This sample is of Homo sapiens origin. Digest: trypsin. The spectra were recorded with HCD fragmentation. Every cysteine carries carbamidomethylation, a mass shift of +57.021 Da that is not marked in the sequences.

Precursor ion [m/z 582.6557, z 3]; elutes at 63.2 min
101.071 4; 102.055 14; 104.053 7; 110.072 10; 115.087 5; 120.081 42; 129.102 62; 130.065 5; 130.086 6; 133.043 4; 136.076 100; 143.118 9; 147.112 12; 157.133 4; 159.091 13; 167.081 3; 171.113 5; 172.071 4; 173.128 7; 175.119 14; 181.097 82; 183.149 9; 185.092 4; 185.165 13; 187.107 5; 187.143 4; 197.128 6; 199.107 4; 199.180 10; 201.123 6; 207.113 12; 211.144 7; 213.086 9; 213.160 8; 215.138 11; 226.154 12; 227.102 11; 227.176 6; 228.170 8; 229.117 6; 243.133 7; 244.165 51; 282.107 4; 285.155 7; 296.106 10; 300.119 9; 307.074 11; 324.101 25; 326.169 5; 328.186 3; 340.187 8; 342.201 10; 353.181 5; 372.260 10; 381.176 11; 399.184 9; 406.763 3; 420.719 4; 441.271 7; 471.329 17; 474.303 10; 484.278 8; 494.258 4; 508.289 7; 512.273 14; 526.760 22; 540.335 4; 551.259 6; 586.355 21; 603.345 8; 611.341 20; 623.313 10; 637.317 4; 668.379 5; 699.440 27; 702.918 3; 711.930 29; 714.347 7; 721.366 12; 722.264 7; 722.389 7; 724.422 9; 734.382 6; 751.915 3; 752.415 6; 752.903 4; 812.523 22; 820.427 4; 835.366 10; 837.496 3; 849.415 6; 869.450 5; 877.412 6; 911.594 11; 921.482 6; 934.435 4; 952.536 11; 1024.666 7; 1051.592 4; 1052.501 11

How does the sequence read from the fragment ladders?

Taking the precursor at m/z 582.6557 with its charge of 3+, we get a neutral mass of 1744.945 Da.

y series (read from the C-terminus; start 19.018, water plus a proton):
y1 147.112: +128.094 = K
y2 244.165: +97.053 = P
y3 372.260: +128.095 = K
y4 471.329: +99.069 = V
y5 586.355: +115.026 = D
y6 699.440: +113.085 = L/I
y7 812.523: +113.083 = L/I
y8 911.594: +99.071 = V
y9 1024.666: +113.072 = L/I
Whole peptide (MH+) minus the last y ion: 721.29 = an open gap

The b-ion series, read from the N-terminus, with a start of 1.007 (one proton):
b2 324.101: +323.094 = possibly C(+57.02) + Y
b? 835.366: +511.265 = an open gap
b? 934.435: +99.069 = V

The complement of y 1024.666 lies 398.19 from b 324.101: an open gap

That gives (323.094 Da)(398.19 Da)LVLLDVKPK; these steps do not settle the rest. Each L may be isoleucine.

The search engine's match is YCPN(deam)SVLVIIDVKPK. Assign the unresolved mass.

323.094 = YC(cam) (calculated 323.094)
398.19 = PN(deam)SV (calculated 398.180)
The peptide's calculated mass is 1744.943 Da.

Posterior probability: 0.99
What each peak is:
m/z 129.102: y1-18
m/z 130.086: y1-17
m/z 133.043: immonium C(cam)
m/z 136.076: immonium Y
m/z 147.112: y1
m/z 226.154: y2-18
m/z 244.165: y2
m/z 282.107: internal PN(deam)S-18
m/z 296.106: a2
m/z 300.119: internal PN(deam)S
m/z 324.101: b2
m/z 328.186: internal IDV
m/z 342.201: internal IID
m/z 372.260: y3
m/z 399.184: internal PN(deam)SV
m/z 406.763: y7^2
m/z 441.271: internal VIID
m/z 471.329: y4
m/z 512.273: internal PN(deam)SVL
m/z 586.355: y5
m/z 611.341: internal PN(deam)SVLV
m/z 699.440: y6
m/z 711.930: y13^2
m/z 812.523: y7
m/z 835.366: b7
m/z 911.594: y8
m/z 934.435: b8
m/z 1024.666: y9